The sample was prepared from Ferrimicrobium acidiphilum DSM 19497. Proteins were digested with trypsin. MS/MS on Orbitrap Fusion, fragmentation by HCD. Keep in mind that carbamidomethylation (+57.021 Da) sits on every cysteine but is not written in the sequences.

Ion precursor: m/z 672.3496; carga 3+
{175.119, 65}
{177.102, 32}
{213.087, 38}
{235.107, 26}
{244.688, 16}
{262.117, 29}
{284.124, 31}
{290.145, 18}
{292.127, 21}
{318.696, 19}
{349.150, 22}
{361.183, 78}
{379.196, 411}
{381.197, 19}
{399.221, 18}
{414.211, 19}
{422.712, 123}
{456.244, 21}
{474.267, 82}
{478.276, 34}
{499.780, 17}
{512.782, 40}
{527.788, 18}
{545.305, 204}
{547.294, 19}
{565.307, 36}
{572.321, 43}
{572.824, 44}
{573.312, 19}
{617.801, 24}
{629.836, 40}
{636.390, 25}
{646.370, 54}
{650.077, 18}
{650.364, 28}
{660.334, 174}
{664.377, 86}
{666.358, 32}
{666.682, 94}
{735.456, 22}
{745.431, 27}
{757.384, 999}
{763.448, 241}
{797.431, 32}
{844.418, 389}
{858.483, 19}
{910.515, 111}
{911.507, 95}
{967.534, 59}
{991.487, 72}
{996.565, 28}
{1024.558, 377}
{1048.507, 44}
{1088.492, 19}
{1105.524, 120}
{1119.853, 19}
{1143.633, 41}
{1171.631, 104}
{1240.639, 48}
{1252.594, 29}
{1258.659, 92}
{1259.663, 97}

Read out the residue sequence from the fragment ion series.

Charge 3+ and m/z 672.3496 put the neutral mass of the precursor at 2014.027 Da.

y series read C-terminus first; origin at water plus a proton (19.018):
y1 175.119: +156.101 = R
y2 290.145: +115.026 = D
y3 361.183: +71.038 = A
y4 474.267: +113.084 = L/I
y5 545.305: +71.038 = A
y6 660.334: +115.029 = D
y7 757.384: +97.050 = P
y8 844.418: +87.034 = S
y9 991.487: +147.069 = F
y10 1048.507: +57.020 = G
y11 1105.524: +57.017 = G
y12 1252.594: +147.070 = F
Last y ion to whole peptide (MH+): 762.44 = an unread stretch

Starting from a proton (1.007), the b series reads from the N-terminus:
b? 478.276: +477.269 = an unread stretch
b? 565.307: +87.031 = S
b? 664.377: +99.070 = V
b? 763.448: +99.071 = V
b? 910.515: +147.067 = F
b? 967.534: +57.019 = G
b? 1024.558: +57.024 = G
b? 1171.631: +147.073 = F
b? 1258.659: +87.028 = S

So far the sequence reads <gap 477.269>SVVFGGFSPDALADR, with masses in place of the unread parts. Each L may be isoleucine.

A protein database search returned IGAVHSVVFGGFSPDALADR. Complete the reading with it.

IGAVH accounts for the 477.269 gap (calc. 477.270).
Its calculated mass is 2014.027 Da, and the precursor gives 2014.027.

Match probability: 0.99
Peak identities: y1 (175.119), int. PD (213.087), int. FS (235.107), int. FGG (262.117), int. PDA (284.124), y2 (290.145), int. GFS (292.127), int. GGFS (349.150), y3 (361.183), y7^2 (379.196), y8^2 (422.712), y4 (474.267), b5 (478.276), b11^2 (512.782), y5 (545.305), b6-H2O (547.294), b6 (565.307), y12-H2O^2 (617.801), b13^2 (629.836), b7-H2O (646.370), y6 (660.334), b7 (664.377), a8 (735.456), b8-H2O (745.431), y7 (757.384), b8 (763.448), y8 (844.418), b9 (910.515), b10 (967.534), y9 (991.487), a11 (996.565), b11 (1024.558), y10 (1048.507), y11-NH3 (1088.492), y11 (1105.524), a12 (1143.633), b12 (1171.631), b13-H2O (1240.639), y12 (1252.594), b13 (1258.659), b13 M+1 (1259.663)